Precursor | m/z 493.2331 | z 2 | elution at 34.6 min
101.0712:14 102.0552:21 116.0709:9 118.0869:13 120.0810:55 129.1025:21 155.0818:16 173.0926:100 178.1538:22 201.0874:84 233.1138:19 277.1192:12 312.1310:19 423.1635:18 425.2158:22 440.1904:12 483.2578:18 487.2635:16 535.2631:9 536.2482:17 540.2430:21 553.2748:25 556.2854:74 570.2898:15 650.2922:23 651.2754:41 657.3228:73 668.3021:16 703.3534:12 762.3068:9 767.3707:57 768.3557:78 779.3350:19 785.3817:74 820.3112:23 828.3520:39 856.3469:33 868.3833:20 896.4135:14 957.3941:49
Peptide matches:
1) AEQSSHIDV - very strong, 99%
Modified residues: none
Chemical formula: C40H64N12O17
Calculated mass: 984.4512 Da
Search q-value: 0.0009
Organism: Homo sapiens
Neutral mass: 984.452 Da
Identified fragments: 101.0712 Imm-Q, 102.0552 Imm-E, 118.0869 y1, 173.0926 a2, 201.0874 b2, 233.1138 y2, 312.1310 internal SSH, 425.2158 internal SSHI, 440.1904 internal QSSH, 483.2578 y4, 570.2898 y5, 657.3228 y6, 767.3707 y7-18, 768.3557 y7-17, 785.3817 y7, 868.3833 b8, 896.4135 y8-18

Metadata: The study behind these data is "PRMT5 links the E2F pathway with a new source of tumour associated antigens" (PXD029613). Organism(s): Homo sapiens. Recorded for this sample: strain: HCT116; material: colon cancer cells. Digestion enzyme: none used. Instrument | Orbitrap Fusion Lumos.